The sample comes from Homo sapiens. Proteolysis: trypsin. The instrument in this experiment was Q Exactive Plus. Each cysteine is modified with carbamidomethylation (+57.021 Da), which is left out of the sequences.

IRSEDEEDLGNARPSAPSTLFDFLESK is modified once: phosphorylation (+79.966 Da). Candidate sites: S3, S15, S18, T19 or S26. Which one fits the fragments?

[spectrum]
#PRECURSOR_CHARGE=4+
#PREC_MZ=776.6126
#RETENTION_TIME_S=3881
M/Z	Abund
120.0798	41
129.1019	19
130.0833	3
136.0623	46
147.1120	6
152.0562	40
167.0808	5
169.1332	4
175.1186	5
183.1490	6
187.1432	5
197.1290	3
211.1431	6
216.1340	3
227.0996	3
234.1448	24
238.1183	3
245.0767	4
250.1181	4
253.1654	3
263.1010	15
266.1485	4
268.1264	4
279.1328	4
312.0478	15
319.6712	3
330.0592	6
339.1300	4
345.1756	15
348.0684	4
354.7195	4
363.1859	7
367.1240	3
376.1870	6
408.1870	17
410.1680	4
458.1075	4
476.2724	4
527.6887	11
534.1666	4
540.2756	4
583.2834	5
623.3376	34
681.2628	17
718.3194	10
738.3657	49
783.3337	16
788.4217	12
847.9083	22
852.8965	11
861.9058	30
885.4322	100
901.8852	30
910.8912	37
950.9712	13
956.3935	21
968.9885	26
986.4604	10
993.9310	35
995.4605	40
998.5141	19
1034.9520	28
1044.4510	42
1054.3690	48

Result: site S3, IRS(+79.97)EDEEDLGNARPSAPSTLFDFLESK. b5 at 681.2628, y18^2 at 968.9885 and b8 at 1054.3690 can be matched with the modification on S3, but not with it on S15. The assignment to S3 agrees with b16^2 at 910.8912, y18^2 at 968.9885 and b8 at 1054.3690, while the assignment to S18 does not. With the modification on S3 there is a fit to b16^2 at 910.8912, y18^2 at 968.9885 and b8 at 1054.3690; with it on T19 there is not.

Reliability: confident, 99%
Peak identities:
120.0798: imm F
129.1019: y1-18
147.1120: y1
216.1340: y2-18
234.1448: y2
245.0767: internal ED
253.1654: b2-17
263.1010: internal FD
345.1756: y3-18
363.1859: y3
376.1870: internal LFD
410.1680: internal FDF
476.2724: y4
527.6887: b8^2
583.2834: b5-98
623.3376: y5
681.2628: b5
738.3657: y6
783.3337: b13^2
861.9058: b16-98^2
885.4322: y7
901.8852: b16-18^2
910.8912: b16^2
956.3935: b8-98
968.9885: y18^2
993.9310: b18-18^2
998.5141: y8
1044.4510: b19-18^2
1054.3690: b8